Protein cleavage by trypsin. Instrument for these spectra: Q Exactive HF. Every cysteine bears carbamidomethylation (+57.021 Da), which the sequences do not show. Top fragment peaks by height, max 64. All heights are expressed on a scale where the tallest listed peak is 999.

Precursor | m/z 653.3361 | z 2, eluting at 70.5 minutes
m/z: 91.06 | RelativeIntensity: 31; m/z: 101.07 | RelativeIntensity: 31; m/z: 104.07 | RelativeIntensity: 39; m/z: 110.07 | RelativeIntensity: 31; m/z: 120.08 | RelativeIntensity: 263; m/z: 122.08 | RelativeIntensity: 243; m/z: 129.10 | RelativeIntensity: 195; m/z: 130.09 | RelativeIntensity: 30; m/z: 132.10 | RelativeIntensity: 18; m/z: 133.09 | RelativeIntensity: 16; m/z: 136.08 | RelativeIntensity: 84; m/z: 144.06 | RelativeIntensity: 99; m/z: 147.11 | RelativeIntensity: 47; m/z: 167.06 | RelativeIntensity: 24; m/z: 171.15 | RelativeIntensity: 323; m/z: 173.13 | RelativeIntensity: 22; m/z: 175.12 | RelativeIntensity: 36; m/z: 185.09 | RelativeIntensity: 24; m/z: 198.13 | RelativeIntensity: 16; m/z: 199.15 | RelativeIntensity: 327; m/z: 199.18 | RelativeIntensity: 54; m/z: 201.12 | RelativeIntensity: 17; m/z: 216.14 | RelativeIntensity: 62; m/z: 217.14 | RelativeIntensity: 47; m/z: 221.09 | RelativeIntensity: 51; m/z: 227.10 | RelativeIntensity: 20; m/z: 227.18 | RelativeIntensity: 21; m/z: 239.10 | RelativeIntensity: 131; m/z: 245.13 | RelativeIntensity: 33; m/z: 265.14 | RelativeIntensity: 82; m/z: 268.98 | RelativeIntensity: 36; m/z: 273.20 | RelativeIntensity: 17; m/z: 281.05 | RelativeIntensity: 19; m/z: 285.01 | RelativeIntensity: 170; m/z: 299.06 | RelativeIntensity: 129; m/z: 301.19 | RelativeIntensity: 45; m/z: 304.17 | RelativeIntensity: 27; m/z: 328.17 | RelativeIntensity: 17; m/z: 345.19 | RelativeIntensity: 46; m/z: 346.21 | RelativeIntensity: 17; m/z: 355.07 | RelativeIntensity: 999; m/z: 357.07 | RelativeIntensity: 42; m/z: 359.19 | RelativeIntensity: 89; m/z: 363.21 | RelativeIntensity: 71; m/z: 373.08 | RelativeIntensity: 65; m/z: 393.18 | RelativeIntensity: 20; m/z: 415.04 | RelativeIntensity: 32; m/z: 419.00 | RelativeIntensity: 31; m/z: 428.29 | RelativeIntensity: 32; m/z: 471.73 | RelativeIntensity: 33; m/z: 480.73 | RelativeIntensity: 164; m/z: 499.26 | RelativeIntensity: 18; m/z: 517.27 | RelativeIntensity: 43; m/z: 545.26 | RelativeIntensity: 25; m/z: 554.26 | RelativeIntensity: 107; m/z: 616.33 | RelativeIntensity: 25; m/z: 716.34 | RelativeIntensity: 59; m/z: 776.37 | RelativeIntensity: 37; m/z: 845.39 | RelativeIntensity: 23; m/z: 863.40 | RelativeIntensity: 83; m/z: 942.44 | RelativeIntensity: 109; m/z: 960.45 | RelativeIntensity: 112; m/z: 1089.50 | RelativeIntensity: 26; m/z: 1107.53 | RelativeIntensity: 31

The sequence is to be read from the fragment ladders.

Since the precursor at m/z 653.3361 has charge 2+, its neutral mass is 1304.658 Da.

y series, read from the C-terminus, beginning at water plus a proton (19.018):
y1 147.11: +128.09 = K
y3 359.19: +212.08 = a gap consistent with D + P
y5 517.27: +158.08 = a gap consistent with A + S, or G + T
y6 616.33: +99.06 = V
y7 776.37: +160.04 = C(+57.02)
y8 863.40: +87.03 = S
y9 960.45: +97.05 = P
y10 1107.53: +147.08 = F
From the end of the y ladder to the whole peptide (MH+): 198.13 = perhaps V + V

b ladder as read from the N-terminus, with a proton (1.007) as the base:
b2 199.15: +198.14 = perhaps V + V
b3 346.21: +147.06 = F

That gives <gap 198.14>FPSCV<gap 158.08><gap 212.08>K; these steps do not settle the rest.

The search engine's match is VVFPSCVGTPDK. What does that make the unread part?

198.14 Da is VV, whose residues add up to 198.137.
158.08 Da is GT, whose residues add up to 158.069.
212.08 Da is PD, whose residues add up to 212.080.
The peptide's calculated mass is 1304.643 Da.

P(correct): 99%
Peaks accounted for: 147.11 [y1] | 359.19 [y3] | 517.27 [y5] | 616.33 [y6] | 776.37 [y7] | 863.40 [y8] | 960.45 [y9] | 480.73 [y9^2] | 1107.53 [y10] | 554.26 [y10^2] | 199.15 [b2] | 346.21 [b3] | 129.10 [y1-H2O] | 130.09 [y1-NH3] | 499.26 [y5-H2O] | 845.39 [y8-H2O] | 942.44 [y9-H2O] | 471.73 [y9-H2O^2] | 1089.50 [y10-H2O] | 545.26 [y10-H2O^2] | 171.15 [a2] | 120.08 [imm(F)]